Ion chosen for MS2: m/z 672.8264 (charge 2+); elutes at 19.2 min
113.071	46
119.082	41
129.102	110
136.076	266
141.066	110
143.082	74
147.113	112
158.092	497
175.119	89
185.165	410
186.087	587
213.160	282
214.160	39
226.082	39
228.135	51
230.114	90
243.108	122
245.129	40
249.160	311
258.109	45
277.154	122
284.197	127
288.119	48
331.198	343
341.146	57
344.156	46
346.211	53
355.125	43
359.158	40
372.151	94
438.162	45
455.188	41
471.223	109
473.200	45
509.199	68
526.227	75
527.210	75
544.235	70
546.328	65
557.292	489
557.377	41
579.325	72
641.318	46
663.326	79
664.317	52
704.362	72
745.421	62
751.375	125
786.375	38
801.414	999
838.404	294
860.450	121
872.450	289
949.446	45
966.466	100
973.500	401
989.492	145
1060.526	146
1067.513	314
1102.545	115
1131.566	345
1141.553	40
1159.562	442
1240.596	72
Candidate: NAGETAPFPEPSK [0.99]
PTMs: none; Monoisotopic mass: 1343.6357 Da; Bond coverage: 9 of 12; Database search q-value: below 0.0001
Assignments:
- 147.113: y1
- 331.198: y3
- 557.292: y5
- 704.362: y6
- 801.414: y7
- 872.450: y8
- 973.500: y9
- 1102.545: y10
- 1159.562: y11
- 186.087: b2
- 243.108: b3
- 372.151: b4
- 473.200: b5
- 544.235: b6
- 129.102: y1-H2O
- 1141.553: y11-H2O
- 226.082: b3-NH3
- 355.125: b4-NH3
- 455.188: b5-H2O
- 526.227: b6-H2O
- 527.210: b6-NH3
- 158.092: a2
- 344.156: a4
- 664.317: precursor-NH3(2+)
- 245.129: internal PF
- 258.109: internal AGE
- 288.119: internal GET
- 359.158: internal AGET
- 471.223: internal PFPE
Probably co-isolated: LVAAEDAQSLAQK (2+, m/z 672.36): b2 213.160, b3 284.197, y3 346.211, y5 546.328, y7 745.421, y8 860.450, y9 989.492, y10 1060.526, y11 1131.566

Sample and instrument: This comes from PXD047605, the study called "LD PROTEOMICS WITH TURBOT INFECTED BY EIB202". The biological source of the sample is Scophthalmus maximus. The sample: material: liver lipid droplets; time: 48 hours post-injection; treatment: PBS injection (control). The enzyme used for digestion was trypsin. Data were collected with HCD fragmentation on Q Exactive HF.